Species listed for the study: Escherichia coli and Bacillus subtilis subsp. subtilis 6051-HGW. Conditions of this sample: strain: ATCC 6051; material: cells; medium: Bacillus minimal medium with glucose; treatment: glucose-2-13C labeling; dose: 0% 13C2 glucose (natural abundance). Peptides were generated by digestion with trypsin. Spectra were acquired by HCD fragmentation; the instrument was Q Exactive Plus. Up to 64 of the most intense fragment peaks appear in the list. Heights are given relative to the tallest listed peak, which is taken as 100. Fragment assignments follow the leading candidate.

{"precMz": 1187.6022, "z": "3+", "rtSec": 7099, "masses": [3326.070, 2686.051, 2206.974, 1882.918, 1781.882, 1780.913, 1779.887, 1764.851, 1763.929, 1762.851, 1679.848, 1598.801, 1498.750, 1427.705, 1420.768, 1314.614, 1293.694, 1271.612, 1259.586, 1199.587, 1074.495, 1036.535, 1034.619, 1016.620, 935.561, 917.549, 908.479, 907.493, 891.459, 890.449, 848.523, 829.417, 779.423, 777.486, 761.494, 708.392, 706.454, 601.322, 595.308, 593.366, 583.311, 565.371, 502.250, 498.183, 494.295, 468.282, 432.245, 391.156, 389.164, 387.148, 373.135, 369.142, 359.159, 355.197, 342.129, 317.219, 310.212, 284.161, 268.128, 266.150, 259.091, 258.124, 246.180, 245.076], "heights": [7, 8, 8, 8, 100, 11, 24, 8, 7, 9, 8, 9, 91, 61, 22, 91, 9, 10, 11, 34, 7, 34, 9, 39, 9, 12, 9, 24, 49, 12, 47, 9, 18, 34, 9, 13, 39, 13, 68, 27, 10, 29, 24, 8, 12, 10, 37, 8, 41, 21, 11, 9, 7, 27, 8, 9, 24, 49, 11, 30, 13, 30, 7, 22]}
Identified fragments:
y2 +VK: 246.180
y3 +A: 317.219
y4 +D: 432.245
y5 +Y: 595.308
y6 +I: 708.392
y7 +A: 779.423
y8 +Q: 907.493
y9 +E: 1036.535
y10 +Y: 1199.587
y11 +D: 1314.614
y12 +I: 1427.705
y13 +A: 1498.750
y16 +PSV: 1781.882
y16(2+): 891.459
y17 +T: 1882.918
b3 +SPV: 284.161
b5 +PI: 494.295
b6 +V: 593.366
b7 +L: 706.454
b8 +A: 777.486
b9 +A: 848.523
b10 +S: 935.561
b11 +V: 1034.619
b14 +EEQ: 1420.768
b17 +EET: 1779.887
y8-NH3: 890.449
y16-NH3: 1764.851
y31-H2O(2+): 1679.848
b3-H2O: 266.150
b10-H2O: 917.549
b11-H2O: 1016.620
b17-NH3: 1762.851
a6: 565.371
int. EE: 259.091
int. VPI: 310.212
int. PSVA: 355.197
int. EEQ-H2O: 369.142
int. EEQ: 387.148
int. PSVAI: 468.282
int. PSVAID: 583.311
Best match: SPVPIVLAASVEEQEETPSVAIDYEQAIYDAVK 99%
Modified residues: none
Elemental formula: C159H250N36O56
Monoisotopic mass: 3559.7821 Da
Source protein: Catabolite control protein A (ccpA, P25144)
Residues: 139-171
Taxon: Bacillus subtilis
Residues whose order the peaks leave open: S1-V3, P4-I5, E12-Q14, P18-V20, V32-K33